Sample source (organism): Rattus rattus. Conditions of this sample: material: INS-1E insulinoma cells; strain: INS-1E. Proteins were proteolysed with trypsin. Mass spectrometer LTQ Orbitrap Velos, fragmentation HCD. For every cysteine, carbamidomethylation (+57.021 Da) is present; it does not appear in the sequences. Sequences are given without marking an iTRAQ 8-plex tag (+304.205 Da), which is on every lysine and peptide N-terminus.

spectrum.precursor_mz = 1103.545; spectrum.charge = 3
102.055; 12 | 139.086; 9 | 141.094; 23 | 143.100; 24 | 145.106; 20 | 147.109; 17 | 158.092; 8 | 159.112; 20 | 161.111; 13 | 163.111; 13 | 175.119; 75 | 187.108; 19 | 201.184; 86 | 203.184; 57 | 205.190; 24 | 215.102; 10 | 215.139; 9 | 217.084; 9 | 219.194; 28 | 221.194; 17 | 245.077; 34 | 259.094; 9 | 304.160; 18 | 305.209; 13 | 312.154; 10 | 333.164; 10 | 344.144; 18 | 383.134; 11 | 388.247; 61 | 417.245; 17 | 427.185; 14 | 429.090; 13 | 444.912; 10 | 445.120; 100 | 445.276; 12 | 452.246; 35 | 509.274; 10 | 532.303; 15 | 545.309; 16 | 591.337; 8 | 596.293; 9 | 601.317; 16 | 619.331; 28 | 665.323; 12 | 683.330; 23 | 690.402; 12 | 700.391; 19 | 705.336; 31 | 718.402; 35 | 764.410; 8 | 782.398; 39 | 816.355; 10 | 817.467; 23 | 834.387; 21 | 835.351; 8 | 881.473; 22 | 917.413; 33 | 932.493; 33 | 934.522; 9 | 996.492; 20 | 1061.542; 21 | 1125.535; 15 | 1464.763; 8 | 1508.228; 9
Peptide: M[Oxidation]GSSVVDEISVEEVNKM[Oxidation]ECQLER (prob. 0.99)
Modified residues: oxidation on M1 and oxidation on M17; Elemental formula: C122[13C]14H230N36[15N]2O50S3; Monoisotopic mass: 3307.6196 Da; Intensity explained: 45%; Bond coverage: 14 of 22; Order taken from the database: I9-M17
Ion assignments: immonium E 102.055, y1-NH3 158.092, y1 175.119, y2 304.160, cleaved tag 305.209, internal-VDE 344.144, y3 417.245, b2-CH4SO 445.276, b1 452.246, b2 509.274, b3-CH4SO 532.303, y4 545.309, b3 596.293, b4-CH4SO 619.331, b4-H2O 665.323, b4 683.330, y5 705.336, b5-CH4SO 718.402, b5 782.398, y6-H2O 816.355, b6-CH4SO 817.467, y6 834.387, b6 881.473, y7-CH4SO 917.413, b7-CH4SO 932.493, b7 996.492, b8-CH4SO 1061.542, b8 1125.535